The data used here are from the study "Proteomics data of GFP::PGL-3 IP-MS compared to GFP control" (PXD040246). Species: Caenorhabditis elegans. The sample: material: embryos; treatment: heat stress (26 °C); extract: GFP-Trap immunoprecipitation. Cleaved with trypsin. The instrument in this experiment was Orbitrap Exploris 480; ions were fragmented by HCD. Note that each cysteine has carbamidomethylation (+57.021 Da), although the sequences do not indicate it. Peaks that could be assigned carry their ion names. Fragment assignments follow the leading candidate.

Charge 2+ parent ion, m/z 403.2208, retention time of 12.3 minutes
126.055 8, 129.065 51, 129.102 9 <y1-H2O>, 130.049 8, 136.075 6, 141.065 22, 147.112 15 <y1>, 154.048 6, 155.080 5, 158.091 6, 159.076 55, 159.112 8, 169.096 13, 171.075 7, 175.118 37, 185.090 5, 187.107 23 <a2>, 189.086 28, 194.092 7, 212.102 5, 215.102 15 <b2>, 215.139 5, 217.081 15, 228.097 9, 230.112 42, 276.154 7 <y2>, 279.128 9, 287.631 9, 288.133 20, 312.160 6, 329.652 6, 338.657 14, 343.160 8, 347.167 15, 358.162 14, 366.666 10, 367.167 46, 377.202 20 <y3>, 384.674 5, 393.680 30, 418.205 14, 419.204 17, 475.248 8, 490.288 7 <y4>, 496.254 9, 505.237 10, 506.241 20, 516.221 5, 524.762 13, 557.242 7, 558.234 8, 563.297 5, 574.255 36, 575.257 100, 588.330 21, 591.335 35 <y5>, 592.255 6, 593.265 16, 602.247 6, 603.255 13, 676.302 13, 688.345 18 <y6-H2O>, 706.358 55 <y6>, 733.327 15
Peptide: VDTLTEK - 0.90
PTMs: none | Molecular formula: C34H60N8O14 | Intensity explained: 19% | Bond coverage: 6 of 6 | From protein: Eukaryotic initiation factor 4A (inf-1, P27639) | Protein positions: 281-287 | Protein's organism: Caenorhabditis elegans | Measured neutral mass: 804.427 Da | Residues the ladder does not order: none